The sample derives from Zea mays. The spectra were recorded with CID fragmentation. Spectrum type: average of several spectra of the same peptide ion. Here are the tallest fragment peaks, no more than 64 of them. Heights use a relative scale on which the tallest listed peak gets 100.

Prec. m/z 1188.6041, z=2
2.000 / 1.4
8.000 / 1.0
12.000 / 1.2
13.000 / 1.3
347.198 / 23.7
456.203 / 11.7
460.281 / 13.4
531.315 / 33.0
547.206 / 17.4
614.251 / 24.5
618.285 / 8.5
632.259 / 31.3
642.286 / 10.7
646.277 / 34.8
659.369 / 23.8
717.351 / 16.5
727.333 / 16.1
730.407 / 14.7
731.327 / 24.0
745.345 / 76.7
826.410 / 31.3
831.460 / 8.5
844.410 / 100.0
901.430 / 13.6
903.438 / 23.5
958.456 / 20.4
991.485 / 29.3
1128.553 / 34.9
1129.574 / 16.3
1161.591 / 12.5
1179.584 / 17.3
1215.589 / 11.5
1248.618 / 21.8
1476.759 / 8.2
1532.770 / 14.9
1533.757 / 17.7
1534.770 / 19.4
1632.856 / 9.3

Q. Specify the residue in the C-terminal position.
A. Arginine, R.

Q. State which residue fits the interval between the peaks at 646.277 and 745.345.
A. Gap: 99.068 | Match: valine (V) | Residue mass: 99.068

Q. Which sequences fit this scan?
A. LSADC(cam)VVVGGGISGLC(cam)TAQALATR
Chance of being right: 99%

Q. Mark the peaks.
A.
- b8, 844.41
- b7, 745.35
- b12, 1128.55
- b6, 646.28
- y5, 531.32
- b8-H2O, 826.41
- y9, 991.49
- y6, 659.37
- y3, 347.20
- y12, 1248.62
- b10, 958.46
- y16 13C2, 1534.77
- y16 13C, 1533.76
- b5, 547.21
- precursor-H2O 2+, 1179.58
- a7, 717.35
- b12 13C, 1129.57
- b7-H2O, 727.33
- y16, 1532.77
- y7, 730.41
- b9, 901.43
- y4, 460.28
- y11, 1161.59
- b13, 1215.59
- y8, 831.46
- a6, 618.29